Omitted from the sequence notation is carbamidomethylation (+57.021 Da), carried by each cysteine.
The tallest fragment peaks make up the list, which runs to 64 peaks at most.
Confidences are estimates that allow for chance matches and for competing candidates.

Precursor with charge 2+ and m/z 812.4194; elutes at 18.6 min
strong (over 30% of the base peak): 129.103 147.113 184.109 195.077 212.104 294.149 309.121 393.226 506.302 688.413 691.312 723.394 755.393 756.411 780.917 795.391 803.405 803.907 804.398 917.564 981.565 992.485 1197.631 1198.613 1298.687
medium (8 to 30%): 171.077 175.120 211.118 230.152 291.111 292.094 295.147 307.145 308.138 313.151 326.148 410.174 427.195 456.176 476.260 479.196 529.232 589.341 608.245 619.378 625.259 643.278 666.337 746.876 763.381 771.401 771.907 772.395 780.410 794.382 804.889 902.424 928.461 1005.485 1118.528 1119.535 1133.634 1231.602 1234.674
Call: NPNTSEPQHLLVM(ox)K
Assignment confidence: confident, 99%
Modified residues: oxidation on M13 | Chemical formula: C69H114N20O23S | Precursor mass error: +9.6 ppm | Explained intensity: 61% | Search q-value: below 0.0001 | From protein: Sodium/potassium-transporting ATPase subunit alpha-1 (ATP1A1, P05023) | Location: 495-508 | Protein's organism: Homo sapiens | Neutral mass: 1622.824 Da | Order not shown by the fragments: S5-E6, P7-L10
Peak assignments: 147.113 (y1 +K) | 294.149 (y2 +M(ox)) | 506.302 (y4 +LV) | 981.565 (y8) | 1197.631 (y10 +SE) | 1298.687 (y11 +T) | 755.393 (y13²⁺ +PN) | 212.104 (b2 +NP) | 326.148 (b3 +N) | 427.195 (b4 +T) | 643.278 (b6 +SE) | 1118.528 (b10) | 1231.602 (b11 +L) | 129.103 (y1-H2O) | 230.152 (y2-CH4SO) | 917.564 (y8-CH4SO) | 1133.634 (y10-CH4SO) | 723.394 (y13-CH4SO²⁺) | 746.876 (y13-NH3²⁺) | 195.077 (b2-NH3) | 308.138 (b3-H2O) | 309.121 (b3-NH3) | 410.174 (b4-NH3) | 625.259 (b6-H2O) | 184.109 (a2) | 780.410 (precursor-CH4SO²⁺) | 803.405 (precursor-H2O²⁺) | 803.907 (precursor-NH3²⁺) | 313.151 (internal PNT) | 476.260 (internal PQHL) | 688.413 (internal PQHLLV) | 780.917 (precursor-CH4SO²⁺ M+1) | 1119.535 (b10 M+1)

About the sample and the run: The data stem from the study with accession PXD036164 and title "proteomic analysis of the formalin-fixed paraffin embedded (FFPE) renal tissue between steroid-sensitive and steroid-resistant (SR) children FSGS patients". The sample was sourced from Homo sapiens. Conditions of this sample: material: kidney biopsy, formalin-fixed paraffin-embedded; clinical group: focal segmental glomerulosclerosis (children). The peptides result from digestion with trypsin. Acquisition: HCD on Q Exactive HF.